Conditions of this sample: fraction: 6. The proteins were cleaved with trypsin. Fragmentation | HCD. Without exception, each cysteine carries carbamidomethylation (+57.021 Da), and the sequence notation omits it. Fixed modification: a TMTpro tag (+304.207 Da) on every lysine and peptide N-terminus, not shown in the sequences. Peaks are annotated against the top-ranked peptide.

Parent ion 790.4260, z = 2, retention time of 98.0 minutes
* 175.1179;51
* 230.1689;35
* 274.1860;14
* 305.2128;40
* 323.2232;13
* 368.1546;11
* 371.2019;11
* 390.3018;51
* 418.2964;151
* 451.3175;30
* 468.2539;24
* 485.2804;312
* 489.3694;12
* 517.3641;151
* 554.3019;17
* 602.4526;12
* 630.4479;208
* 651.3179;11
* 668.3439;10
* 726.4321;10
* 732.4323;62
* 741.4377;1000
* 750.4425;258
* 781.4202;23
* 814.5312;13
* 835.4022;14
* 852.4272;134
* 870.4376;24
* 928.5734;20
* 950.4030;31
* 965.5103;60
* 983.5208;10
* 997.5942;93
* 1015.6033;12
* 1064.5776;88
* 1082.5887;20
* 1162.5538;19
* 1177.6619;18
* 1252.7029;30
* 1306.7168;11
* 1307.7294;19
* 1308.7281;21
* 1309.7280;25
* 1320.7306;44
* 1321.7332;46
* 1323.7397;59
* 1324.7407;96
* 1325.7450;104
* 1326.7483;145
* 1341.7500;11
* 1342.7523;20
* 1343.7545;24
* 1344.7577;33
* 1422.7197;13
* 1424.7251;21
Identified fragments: 175.1179 y1, 274.1860 y2, 305.2128 whole tag, 371.2019 y3-NH3, 390.3018 a1, 418.2964 b1, 468.2539 y4-NH3, 485.2804 y4, 489.3694 a2, 517.3641 b2, 554.3019 y5-H3PO4, 602.4526 a3, 630.4479 b3, 668.3439 y6-H3PO4, 741.4377 prec-H3PO4^2, 781.4202 prec-H2O^2, 814.5312 b5, 852.4272 y8-H3PO4, 928.5734 b6, 950.4030 y8, 965.5103 y9-H3PO4, 997.5942 b7-H3PO4, 1064.5776 y10-H3PO4, 1162.5538 y10
Hits:
1. LVLPSNS[Phospho]PNVR (high)
Mods: phosphorylation on S7
Molecular formula: C60[13C]7H116N17[15N]2O22P
Backbone bonds with an ion: 8 of 10
Order not fixed by the main ion series: P4-S5, P8-N9